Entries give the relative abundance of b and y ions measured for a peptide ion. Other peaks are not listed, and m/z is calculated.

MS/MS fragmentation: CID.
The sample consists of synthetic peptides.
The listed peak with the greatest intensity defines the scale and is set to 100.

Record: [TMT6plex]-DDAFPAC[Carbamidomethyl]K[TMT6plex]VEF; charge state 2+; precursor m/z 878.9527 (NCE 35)
{345.197, 15} b1
{460.224, 76} b2
{531.261, 34} b3
{649.344, 2} y9²⁺
{678.330, 57} b4
{682.358, 28} b8²⁺
{731.892, 47} b9²⁺
{751.455, 9} y4
{775.382, 4} b5
{796.413, 54} b10²⁺
{846.419, 20} b6
{911.486, 10} y5
{982.523, 6} y6
{1006.450, 4} b7
{1079.576, 100} y7
{1226.644, 18} y8
{1297.681, 45} y9
{1412.708, 11} y10

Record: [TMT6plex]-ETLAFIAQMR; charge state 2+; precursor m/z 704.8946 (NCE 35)
{306.159, 6} y2
{309.673, 1} y5²⁺
{359.213, 33} b1
{383.207, 2} y6²⁺
{418.726, 3} y7²⁺
{434.218, 12} y3
{460.260, 29} b2
{475.268, 30} y8²⁺
{505.255, 31} y4
{525.792, 4} y9²⁺
{573.345, 36} b3
{618.339, 30} y5
{644.382, 68} b4
{765.408, 40} y6
{791.450, 100} b5
{836.445, 51} y7
{904.534, 55} b6
{949.529, 33} y8
{975.571, 41} b7
{1050.576, 74} y9
{1103.630, 28} b8
{1234.670, 24} b9

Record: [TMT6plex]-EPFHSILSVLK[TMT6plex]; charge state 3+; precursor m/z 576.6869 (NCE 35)
{359.213, 4} b1
{370.700, 7} b4²⁺
{376.276, 51} y1
{414.216, 15} b5²⁺
{470.758, 23} b6²⁺
{489.360, 93} y2
{527.300, 100} b7²⁺
{563.363, 8} y8²⁺
{588.428, 15} y3
{603.334, 3} b3
{620.350, 22} b9²⁺
{675.460, 40} y4
{676.892, 41} b10²⁺
{740.393, 3} b4
{788.544, 19} y5
{901.628, 3} y6
{988.660, 1} y7

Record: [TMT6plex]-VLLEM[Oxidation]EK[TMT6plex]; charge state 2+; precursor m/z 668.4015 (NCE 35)
{329.239, 95} b1
{376.276, 72} y1
{391.202, 2} y4²⁺
{442.323, 82} b2
{504.286, 7} y6²⁺
{505.318, 28} y2
{555.407, 94} b3
{652.354, 56} y3
{684.449, 87} b4
{781.396, 53} y4
{831.485, 25} b5
{894.480, 55} y5
{960.527, 48} b6
{1007.564, 100} y6

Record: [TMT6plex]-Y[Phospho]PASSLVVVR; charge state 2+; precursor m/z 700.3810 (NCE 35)
{274.187, 5} y2
{373.256, 12} y3
{472.324, 12} y4
{473.200, 56} b1
{585.408, 6} y5
{641.290, 8} b3
{672.440, 8} y6
{728.322, 2} b4
{759.472, 6} y7
{815.354, 5} b5
{830.509, 3} y8
{927.562, 100} y9
{928.438, 49} b6
{1027.506, 26} b7
{1126.575, 18} b8
{1225.643, 19} b9

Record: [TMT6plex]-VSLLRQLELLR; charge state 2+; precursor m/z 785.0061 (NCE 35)
{288.203, 5} y2
{329.239, 27} b1
{399.774, 5} b5²⁺
{401.287, 62} y3
{416.271, 14} b2
{463.803, 8} b6²⁺
{520.832, 14} y8²⁺
{529.355, 24} b3
{530.330, 14} y4
{577.374, 11} y9²⁺
{584.866, 76} b8²⁺
{620.890, 11} y10²⁺
{641.408, 81} b9²⁺
{642.439, 35} b4
{643.414, 22} y5
{697.950, 84} b10²⁺
{798.540, 16} b5
{926.598, 5} b6
{927.573, 11} y7
{1039.682, 16} b7
{1040.657, 14} y8
{1153.742, 3} y9
{1168.725, 100} b8
{1240.774, 8} y10
{1281.809, 27} b9
{1394.893, 86} b10

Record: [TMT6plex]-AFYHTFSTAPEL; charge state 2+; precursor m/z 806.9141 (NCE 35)
{301.207, 2} b1
{358.197, 60} y3
{429.234, 9} y4
{448.276, 3} b2
{498.761, 17} b6²⁺
{530.282, 2} y5
{542.277, 8} b7²⁺
{592.801, 5} b8²⁺
{611.339, 8} b3
{617.314, 3} y6
{628.319, 26} b9²⁺
{676.845, 4} b10²⁺
{741.367, 52} b11²⁺
{748.398, 16} b4
{764.383, 5} y7
{849.446, 9} b5
{865.430, 2} y8
{996.514, 19} b6
{1002.489, 2} y9
{1083.546, 12} b7
{1165.552, 2} y10
{1184.594, 10} b8
{1255.631, 100} b9